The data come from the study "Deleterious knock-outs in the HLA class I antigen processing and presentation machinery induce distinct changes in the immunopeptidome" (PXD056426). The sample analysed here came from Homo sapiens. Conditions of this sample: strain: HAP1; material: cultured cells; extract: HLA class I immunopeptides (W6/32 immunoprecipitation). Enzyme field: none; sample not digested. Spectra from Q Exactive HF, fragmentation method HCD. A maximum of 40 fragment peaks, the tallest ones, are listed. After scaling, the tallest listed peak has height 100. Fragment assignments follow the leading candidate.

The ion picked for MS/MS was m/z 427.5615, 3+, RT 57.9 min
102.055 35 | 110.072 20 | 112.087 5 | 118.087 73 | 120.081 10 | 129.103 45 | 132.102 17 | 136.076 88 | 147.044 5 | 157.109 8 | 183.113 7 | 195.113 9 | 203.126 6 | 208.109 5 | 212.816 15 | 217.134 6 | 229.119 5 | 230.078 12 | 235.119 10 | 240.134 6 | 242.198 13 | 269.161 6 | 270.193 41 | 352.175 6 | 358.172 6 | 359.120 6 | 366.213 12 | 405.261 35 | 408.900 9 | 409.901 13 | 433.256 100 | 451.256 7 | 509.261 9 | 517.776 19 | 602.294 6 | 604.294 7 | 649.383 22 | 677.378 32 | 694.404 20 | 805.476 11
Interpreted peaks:
y1+: 118.087
y5+: 604.294
b2+: 270.193
b3+: 433.256
b3++: 217.134
b5+: 677.378
b6+: 805.476
b8++: 517.776
y2-H2O+: 229.119
b7-H2O++: 451.256
b8-NH3++: 509.261
a2+: 242.198
a3+: 405.261
a5+: 649.383
ND internal: 230.078
KND internal: 358.172
NDE internal: 359.120
PFKND internal: 602.294
E immonium: 102.055
R-NH3 immonium: 112.087
F immonium: 120.081
Y immonium: 136.076
Best candidate: RLYPFKNDEV
Certainty: high, 99%
Calculated monoisotopic mass: 1279.6561 Da
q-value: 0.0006
Precursor neutral mass: 1279.663 Da